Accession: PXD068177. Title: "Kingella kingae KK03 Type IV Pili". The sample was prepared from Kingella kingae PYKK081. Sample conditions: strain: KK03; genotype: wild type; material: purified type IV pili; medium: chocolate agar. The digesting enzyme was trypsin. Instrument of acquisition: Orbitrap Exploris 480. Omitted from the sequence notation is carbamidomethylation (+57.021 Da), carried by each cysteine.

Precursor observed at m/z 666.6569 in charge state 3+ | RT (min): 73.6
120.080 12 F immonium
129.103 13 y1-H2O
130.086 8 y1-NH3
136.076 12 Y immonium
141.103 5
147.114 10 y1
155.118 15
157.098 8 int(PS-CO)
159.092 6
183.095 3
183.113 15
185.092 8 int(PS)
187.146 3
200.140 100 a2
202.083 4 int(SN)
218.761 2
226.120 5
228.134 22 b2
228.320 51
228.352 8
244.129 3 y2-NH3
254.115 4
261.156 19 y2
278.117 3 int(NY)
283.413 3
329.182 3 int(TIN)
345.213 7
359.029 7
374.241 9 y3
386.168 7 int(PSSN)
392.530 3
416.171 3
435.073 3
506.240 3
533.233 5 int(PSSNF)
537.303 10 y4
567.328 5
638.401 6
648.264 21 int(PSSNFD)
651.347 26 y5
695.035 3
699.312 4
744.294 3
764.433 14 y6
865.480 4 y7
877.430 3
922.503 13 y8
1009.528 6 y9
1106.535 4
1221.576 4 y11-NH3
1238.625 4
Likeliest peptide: NLPSSNFDNSGTINYLNK
How sure: 0.99
Other contenders: nothing close
Modified residues: none
Formula: C86H132N24O31
Mass error: -0.1 ppm
Intensity explained: 66%
Backbone bonds with an ion: 10 of 17
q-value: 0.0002
Order taken from the database: N1-L2, P3-N9